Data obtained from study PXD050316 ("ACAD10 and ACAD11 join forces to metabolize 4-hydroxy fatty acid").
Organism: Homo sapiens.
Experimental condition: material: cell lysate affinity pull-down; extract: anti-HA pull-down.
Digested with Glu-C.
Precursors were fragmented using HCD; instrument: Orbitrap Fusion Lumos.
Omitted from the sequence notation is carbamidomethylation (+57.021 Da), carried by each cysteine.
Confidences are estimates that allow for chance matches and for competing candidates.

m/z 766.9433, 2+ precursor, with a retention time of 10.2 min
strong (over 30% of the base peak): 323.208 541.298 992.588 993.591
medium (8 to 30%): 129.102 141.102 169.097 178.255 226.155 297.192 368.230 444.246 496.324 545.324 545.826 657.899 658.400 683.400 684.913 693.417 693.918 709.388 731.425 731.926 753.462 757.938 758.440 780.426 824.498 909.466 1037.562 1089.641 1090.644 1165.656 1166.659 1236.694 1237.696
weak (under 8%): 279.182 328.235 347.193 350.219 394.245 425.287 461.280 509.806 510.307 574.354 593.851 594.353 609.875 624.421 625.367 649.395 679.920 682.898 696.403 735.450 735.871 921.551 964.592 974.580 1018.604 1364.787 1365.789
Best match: APKAKKEAPAPPKAE
Confidence in the match: 0.99
Alternative assignments: -
Modified residues: none | Elemental formula: C69H117N19O20 | Calculated monoisotopic mass: 1531.8722 Da | Error: -0.1 ppm | Bond coverage: 14 of 14
Ion assignments: y3 at 347.19 | y4 at 444.25 | y5 at 541.30 | y7 at 709.39 | y8 at 780.43 | y9 at 909.47 | y10 at 1037.56 | y11 at 1165.66 | y12 at 1236.69 | y13 at 1364.79 | y13^2 at 682.90 | y14^2 at 731.43 | b2 at 169.10 | b3 at 297.19 | b4 at 368.23 | b5 at 496.32 | b6 at 624.42 | b7 at 753.46 | b8 at 824.50 | b9 at 921.55 | b9^2 at 461.28 | b10 at 992.59 | b11 at 1089.64 | b11^2 at 545.32 | b12^2 at 593.85 | b13^2 at 657.90 | b14^2 at 693.42 | b3-H2O at 279.18 | b4-H2O at 350.22 | b7-H2O at 735.45 | b10-H2O at 974.58 | a2 at 141.10 | a10 at 964.59 | precursor-H2O^2 at 757.94 | internal-PK at 226.16 | internal-PPK at 323.21 | internal-KAK at 328.24 | internal-APPK at 394.25 | internal-PKAK at 425.29 | b11^2 isotope at 545.83 | b10 isotope at 993.59 | b11 isotope at 1090.64 | y11 isotope at 1166.66 | y12 isotope at 1237.70